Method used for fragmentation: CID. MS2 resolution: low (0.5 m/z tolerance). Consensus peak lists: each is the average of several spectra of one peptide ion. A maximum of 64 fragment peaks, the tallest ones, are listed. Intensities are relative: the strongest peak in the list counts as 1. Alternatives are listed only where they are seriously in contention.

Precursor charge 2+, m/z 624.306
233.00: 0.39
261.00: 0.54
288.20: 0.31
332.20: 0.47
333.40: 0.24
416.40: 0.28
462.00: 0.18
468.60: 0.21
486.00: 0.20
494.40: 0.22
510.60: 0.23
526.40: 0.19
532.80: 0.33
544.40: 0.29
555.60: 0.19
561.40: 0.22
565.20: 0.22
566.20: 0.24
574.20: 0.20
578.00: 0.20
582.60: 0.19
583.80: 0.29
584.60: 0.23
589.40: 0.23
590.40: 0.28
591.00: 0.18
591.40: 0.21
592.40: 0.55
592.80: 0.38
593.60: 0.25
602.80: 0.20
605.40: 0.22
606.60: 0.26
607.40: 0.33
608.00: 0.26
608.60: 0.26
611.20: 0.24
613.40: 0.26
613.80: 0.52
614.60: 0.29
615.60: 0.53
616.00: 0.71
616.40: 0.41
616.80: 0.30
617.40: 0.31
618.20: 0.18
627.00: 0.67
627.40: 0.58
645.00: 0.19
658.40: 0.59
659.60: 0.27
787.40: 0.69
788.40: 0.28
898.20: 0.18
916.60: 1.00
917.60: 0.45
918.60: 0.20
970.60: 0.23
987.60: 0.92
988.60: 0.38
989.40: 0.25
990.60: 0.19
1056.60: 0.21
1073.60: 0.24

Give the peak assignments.
288.20: y(2) | 332.20: b(3) | 416.40: y(3) | 494.40: y(8) 2+ | 526.40: y(4)-H2O | 544.40: y(4) | 590.40: b(5) | 615.60: precursor-H2O 2+ | 658.40: y(5) | 659.60: y(5) 13C | 787.40: y(6) | 788.40: y(6) 13C | 916.60: y(7) | 917.60: y(7) 13C | 987.60: y(8) | 988.60: y(8) 13C | 1073.60: b(9)

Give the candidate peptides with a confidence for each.
M[Oxidation]LAEENQQLR (high, 99%)

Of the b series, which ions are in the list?
b3, b5 and b9.

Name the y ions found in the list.
y2, y3, y4, y5, y6, y7 and y8.

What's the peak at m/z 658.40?
The peak at m/z 658.40 is the ion y(5), which here means the last 5 residues (NQQLR), charge 1+.